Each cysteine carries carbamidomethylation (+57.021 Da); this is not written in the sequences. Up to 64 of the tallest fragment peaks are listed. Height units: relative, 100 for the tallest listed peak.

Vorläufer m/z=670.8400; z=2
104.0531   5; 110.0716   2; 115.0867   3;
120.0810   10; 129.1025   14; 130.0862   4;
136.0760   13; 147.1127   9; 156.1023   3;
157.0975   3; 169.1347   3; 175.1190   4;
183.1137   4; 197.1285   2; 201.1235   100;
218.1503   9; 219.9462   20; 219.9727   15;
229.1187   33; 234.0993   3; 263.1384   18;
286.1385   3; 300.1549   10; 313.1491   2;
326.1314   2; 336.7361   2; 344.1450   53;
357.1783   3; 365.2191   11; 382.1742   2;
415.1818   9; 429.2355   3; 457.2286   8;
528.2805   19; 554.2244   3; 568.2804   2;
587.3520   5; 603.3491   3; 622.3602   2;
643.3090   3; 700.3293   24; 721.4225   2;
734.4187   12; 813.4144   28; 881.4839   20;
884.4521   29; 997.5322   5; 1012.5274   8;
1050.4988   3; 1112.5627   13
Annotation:
y1+ +K	147.1127
y2+ +A	218.1503
y3+ +F	365.2191
y4+ +Y	528.2805
y5+ +D	643.3090
y6+ +G	700.3293
y8+ +AL	884.4521
y9+ +L	997.5322
y10+ +D	1112.5627
b2+ +DI	229.1187
b3+ +D	344.1450
b4+ +L	457.2286
y1-H2O+	129.1025
y1-NH3+	130.0862
b3-H2O+	326.1314
a2+	201.1235
a4+	429.2355
internal-LGD	286.1385
internal-DLA	300.1549
internal-ALGD	357.1783
internal-YFA	382.1742
Imm-F	120.0810
Imm-Y	136.0760
Candidate: DIDLALGDYFAK [almost certain, 99%]
PTMs: none | Formula: C62H93N13O20 | Error: -0.4 ppm | Intensity explained: 67% | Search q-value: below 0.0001 | Species: Drosophila melanogaster | Stretches of unproven order: D1-I2, A5-L6

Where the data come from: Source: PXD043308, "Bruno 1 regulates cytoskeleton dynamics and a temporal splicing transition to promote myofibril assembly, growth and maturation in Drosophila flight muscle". The sample material stems from Drosophila melanogaster. Protease: trypsin. The measurements used Q Exactive HF as the mass spectrometer and HCD for fragmentation.